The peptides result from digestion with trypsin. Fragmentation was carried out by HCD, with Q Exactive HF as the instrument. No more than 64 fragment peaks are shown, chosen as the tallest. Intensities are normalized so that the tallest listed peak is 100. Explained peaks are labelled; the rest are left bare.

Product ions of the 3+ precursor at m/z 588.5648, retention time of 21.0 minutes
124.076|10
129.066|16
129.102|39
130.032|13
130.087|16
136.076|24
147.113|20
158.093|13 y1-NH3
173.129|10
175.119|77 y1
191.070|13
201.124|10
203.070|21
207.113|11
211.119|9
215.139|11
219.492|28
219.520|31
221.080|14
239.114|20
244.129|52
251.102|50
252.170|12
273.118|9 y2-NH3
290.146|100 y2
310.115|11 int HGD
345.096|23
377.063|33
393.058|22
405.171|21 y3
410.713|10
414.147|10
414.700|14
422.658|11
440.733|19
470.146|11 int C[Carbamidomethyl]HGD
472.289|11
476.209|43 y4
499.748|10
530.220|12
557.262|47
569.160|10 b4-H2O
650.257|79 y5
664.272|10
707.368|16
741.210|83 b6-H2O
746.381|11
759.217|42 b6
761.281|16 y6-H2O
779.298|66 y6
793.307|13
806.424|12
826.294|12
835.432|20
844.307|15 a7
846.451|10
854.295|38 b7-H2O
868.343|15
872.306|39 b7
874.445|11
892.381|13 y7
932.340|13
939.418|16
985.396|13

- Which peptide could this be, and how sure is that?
  EC[Carbamidomethyl]C[Carbamidomethyl]HGDLLEC[Propionamide]ADDR
Assignment confidence: 0.90
Also possible: -

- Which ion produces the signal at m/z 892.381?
  m/z 892.381 is assigned as y7, that is, the last 7 residues (LECADDR), charge 1+.

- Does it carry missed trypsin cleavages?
  Missed sites: 0.